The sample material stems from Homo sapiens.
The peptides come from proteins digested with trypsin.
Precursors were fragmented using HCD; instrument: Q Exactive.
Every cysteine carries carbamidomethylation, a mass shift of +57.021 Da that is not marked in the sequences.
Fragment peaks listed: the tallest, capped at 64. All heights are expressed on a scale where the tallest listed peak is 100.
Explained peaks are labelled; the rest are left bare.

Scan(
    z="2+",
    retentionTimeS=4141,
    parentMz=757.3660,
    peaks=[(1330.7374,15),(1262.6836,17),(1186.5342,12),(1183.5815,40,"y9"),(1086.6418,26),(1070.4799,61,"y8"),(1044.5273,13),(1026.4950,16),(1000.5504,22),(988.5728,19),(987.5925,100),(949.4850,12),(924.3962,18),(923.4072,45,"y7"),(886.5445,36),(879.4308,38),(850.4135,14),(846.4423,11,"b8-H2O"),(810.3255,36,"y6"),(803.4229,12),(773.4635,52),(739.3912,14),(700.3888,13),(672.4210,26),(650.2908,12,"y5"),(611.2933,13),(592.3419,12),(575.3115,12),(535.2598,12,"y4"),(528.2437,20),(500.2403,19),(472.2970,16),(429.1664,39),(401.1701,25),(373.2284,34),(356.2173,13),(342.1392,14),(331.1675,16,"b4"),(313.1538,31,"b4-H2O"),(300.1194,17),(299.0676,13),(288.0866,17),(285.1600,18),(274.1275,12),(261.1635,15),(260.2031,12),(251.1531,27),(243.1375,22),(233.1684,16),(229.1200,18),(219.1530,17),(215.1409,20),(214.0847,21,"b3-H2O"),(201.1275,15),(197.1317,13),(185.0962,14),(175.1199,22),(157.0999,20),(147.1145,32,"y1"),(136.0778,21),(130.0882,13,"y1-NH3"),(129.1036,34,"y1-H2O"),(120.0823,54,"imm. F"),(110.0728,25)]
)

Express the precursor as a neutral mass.
1512.717 Da; that is (m/z − 1.00728) times 2.

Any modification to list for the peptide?
None to report.

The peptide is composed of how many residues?
Number of residues: 13.

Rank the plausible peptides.
  GSSVLFLCDMQEK | confident, 99%

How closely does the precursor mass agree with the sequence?
The theoretical value, m/z 757.3549, yields a relative error of +14.7 ppm.